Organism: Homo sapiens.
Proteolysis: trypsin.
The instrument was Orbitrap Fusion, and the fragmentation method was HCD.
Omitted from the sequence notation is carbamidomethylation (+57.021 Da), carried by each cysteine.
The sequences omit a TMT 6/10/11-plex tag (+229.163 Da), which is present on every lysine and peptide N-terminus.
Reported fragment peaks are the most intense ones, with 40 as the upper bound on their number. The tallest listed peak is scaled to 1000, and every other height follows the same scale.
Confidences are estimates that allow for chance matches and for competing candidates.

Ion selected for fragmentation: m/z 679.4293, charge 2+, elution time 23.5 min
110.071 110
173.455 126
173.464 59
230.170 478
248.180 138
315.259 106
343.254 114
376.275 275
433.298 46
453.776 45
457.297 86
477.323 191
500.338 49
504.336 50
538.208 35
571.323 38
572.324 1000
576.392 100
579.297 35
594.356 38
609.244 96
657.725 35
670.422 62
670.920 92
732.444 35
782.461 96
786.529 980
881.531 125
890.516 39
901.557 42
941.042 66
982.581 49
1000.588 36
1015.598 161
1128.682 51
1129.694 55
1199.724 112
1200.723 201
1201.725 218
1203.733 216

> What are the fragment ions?
intact tag (230.17), a1 (315.26), b1 (343.25), y1 (376.28), b2 (457.30), y2 (477.32), b3 (572.32), y3 (576.39), p-18^2 (670.42), p-17^2 (670.92), b5 (782.46), y5 (786.53), b6 (881.53), y6 (901.56), b7 (982.58), y7 (1015.60)

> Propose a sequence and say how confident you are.
INDPLVTK
Estimated confidence: 0.99
Alternative assignments: nothing close

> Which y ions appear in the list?
y1, y2, y3, y5, y6 and y7.

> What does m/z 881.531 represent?
Ion b6 is the peak at m/z 881.531: the first 6 residues (INDPLV), charge 1+.